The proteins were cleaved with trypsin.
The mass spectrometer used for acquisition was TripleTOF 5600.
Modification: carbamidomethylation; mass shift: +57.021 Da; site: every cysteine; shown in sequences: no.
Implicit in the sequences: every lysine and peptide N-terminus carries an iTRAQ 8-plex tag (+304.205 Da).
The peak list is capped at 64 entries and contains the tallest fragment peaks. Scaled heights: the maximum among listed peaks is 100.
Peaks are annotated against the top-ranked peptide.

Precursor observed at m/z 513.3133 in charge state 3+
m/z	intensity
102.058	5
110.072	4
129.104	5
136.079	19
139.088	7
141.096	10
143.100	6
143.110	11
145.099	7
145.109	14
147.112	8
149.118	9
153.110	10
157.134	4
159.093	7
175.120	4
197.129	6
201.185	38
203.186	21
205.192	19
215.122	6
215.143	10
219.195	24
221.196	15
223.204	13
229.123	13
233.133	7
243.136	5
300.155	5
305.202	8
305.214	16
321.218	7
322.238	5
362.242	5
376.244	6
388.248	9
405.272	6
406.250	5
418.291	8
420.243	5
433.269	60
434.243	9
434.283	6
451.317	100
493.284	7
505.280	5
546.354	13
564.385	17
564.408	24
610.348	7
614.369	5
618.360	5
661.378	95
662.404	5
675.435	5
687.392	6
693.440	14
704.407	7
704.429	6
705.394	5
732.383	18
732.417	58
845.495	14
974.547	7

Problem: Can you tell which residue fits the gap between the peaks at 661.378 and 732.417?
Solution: Gap 71.039: alanine (A), residue mass 71.037.

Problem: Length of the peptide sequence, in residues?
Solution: 8 amino acid residues.

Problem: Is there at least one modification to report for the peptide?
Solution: No reportable modification.

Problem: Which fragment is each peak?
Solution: 451.317 [y1], 564.408 [y2], 693.440 [y3], 433.269 [b1], 546.354 [b2], 661.378 [b3], 732.417 [b4], 845.495 [b5], 974.547 [b6], 675.435 [y3-H2O], 405.272 [a1], 300.155 [int LDA], 305.214 [whole tag]

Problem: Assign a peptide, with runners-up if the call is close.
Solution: QLDALELK
Reliability: very strong, 99%
Lower-ranked matches: none